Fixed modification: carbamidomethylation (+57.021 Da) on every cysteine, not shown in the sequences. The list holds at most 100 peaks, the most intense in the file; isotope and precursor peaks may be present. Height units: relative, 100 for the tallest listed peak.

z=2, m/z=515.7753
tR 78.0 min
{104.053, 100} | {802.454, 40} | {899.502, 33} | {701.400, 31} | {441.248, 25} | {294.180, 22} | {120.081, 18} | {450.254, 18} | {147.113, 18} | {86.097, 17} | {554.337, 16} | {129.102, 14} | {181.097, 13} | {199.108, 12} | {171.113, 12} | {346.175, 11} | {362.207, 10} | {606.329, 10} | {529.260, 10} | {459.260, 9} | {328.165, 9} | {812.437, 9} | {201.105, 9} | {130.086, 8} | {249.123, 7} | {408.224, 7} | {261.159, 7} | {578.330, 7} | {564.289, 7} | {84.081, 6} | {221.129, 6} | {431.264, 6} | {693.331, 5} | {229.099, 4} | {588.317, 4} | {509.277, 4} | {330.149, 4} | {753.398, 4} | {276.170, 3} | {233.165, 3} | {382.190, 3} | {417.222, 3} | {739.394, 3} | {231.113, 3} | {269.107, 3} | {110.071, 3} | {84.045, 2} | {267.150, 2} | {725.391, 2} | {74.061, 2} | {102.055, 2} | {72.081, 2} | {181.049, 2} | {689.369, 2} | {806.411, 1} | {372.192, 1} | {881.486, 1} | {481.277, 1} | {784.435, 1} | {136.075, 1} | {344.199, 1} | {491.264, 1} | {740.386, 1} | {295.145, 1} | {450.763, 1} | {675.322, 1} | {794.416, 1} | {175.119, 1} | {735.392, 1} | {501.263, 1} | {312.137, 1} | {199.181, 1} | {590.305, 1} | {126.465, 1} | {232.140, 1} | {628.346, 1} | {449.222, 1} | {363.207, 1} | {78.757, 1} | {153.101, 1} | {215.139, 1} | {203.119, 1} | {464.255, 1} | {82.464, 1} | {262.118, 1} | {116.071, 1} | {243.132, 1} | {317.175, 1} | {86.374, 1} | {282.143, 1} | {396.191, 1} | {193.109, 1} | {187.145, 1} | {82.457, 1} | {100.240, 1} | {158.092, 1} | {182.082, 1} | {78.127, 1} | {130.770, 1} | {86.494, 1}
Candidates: {"MPTFLFFK": "99%"}
Elemental formula: C53H75N9O10S; Calculated monoisotopic mass: 1029.5358 Da; Precursor mass error: +0.3 ppm; Bond coverage: 7 of 7; Protein match: Thioredoxin domain-containing protein (SMACR_02087, A0A8S8ZP57); Taxon: Sordaria macrospora; Precursor neutral mass: 1029.536 Da; Cleavage: one end was not made by the enzyme
What each peak is:
immonium T 74.061
immonium K-NH3 84.081
immonium L/I 86.097
immonium M 104.053
immonium F 120.081
y_1-H2O 129.102
y_1-NH3 130.086
y_1 147.113
int. PT-CO 171.113
int. PT-H2O 181.097
int. PT 199.108
a_2 201.105
int. TF-CO 221.129
b_2 229.099
int. TF-H2O 231.113
int. FL-CO 233.165
int. TF 249.123
int. FL 261.159
int. FF-CO 267.150
y_2-H2O 276.170
y_2 294.180
int. FF 295.145
b_3-H2O 312.137
int. PTF-H2O 328.165
b_3 330.149
int. TFL-H2O 344.199
int. PTF 346.175
int. TFL 362.207
int. TFL+i 363.207
y_3 441.248
y_7²⁺ 450.254
int. PTFL 459.260
int. TFLF 509.277
y_4 554.337
b_5 590.305
int. PTFLF 606.329
y_5 701.400
int. PTFLFF 753.398
y_6-H2O 784.435
y_6 802.454
y_7-H2O 881.486
y_7 899.502

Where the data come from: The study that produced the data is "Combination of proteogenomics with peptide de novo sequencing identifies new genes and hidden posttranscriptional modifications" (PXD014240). The sample was obtained from Sordaria macrospora. Sample conditions: strain: R19027 (wild type); genotype: wild type; genome: PRJNA391581; material: mycelium; time: 7 days; medium: BMM liquid medium; method: trypsin digestion, pH 8. Digestion: trypsin.